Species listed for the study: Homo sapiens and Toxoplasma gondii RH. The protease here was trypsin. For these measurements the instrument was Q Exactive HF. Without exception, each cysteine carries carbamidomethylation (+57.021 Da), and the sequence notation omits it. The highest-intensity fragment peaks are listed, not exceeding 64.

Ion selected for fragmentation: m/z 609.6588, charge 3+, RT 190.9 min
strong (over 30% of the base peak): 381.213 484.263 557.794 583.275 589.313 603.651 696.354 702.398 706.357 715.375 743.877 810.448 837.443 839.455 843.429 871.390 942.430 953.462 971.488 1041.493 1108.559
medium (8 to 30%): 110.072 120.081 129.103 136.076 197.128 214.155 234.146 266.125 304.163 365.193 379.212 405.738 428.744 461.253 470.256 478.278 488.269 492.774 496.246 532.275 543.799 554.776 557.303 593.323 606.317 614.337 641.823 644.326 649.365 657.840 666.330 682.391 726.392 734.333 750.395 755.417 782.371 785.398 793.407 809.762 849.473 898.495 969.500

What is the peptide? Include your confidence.
QLVHQIHQFLSDFSK [99%]

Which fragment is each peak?
immonium H = 110.072, immonium F = 120.081, y1-H2O = 129.103, a2 = 214.155, y2 = 234.146, int(HQ) = 266.125, int(VHQ) = 365.193, int(HQI) = 379.212, y3 = 381.213, b7²⁺ = 428.744, b4-NH3 = 461.253, b4 = 478.278, b8-NH3²⁺ = 484.263, b8²⁺ = 492.774, y4 = 496.246, y9²⁺ = 554.776, b9-H2O²⁺ = 557.303, b9-NH3²⁺ = 557.794, y5 = 583.275, b5-NH3 = 589.313, precursor-H2O³⁺ = 603.651, b10-NH3²⁺ = 614.337, y6 = 696.354, b6-NH3 = 702.398, b12-NH3²⁺ = 715.375, y12²⁺ = 743.877, y13²⁺ = 793.407, b7-NH3 = 839.455, y7 = 843.429, y8-H2O = 953.462, y8 = 971.488, y9 = 1108.559

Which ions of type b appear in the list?
b4, b7 and b8.

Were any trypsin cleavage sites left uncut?
The peptide contains none.